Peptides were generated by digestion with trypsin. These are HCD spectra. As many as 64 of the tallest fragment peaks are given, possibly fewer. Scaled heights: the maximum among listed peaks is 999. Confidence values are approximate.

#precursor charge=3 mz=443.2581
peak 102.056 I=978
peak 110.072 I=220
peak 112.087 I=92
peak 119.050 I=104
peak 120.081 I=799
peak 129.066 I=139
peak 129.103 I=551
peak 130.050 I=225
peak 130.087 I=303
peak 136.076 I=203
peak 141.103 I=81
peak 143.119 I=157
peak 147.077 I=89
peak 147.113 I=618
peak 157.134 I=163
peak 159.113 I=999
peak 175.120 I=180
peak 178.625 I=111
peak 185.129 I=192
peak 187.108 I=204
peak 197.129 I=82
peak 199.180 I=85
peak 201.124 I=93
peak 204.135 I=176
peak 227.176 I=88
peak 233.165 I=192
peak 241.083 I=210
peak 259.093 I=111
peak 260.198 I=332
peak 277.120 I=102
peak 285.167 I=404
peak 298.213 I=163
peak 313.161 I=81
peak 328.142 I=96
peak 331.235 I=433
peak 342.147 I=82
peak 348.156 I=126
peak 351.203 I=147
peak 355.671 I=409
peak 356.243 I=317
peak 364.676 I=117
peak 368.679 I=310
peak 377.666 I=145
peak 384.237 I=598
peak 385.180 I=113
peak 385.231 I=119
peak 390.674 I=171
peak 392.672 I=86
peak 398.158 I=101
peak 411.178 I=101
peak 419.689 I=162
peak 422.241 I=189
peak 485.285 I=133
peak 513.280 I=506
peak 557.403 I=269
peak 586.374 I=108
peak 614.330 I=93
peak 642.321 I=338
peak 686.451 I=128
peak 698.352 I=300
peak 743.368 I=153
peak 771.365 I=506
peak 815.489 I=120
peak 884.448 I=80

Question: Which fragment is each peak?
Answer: 102.056 -> imm(E), 112.087 -> imm(R-NH3), 129.103 -> y1-H2O, 130.087 -> y1-NH3, 147.113 -> y1, 260.198 -> y2, 285.167 -> b2, 298.213 -> int. ILA, 331.235 -> y3, 356.243 -> a3, 384.237 -> b3, 485.285 -> a4, 513.280 -> b4, 557.403 -> y5, 614.330 -> a5, 642.321 -> b5, 686.451 -> y6, 743.368 -> a6, 771.365 -> b6, 815.489 -> y7, 884.448 -> b7

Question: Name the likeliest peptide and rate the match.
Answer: RQVEEEILALK
ID confidence: 0.99

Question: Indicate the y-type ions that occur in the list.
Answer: y1, y2, y3, y5, y6 and y7.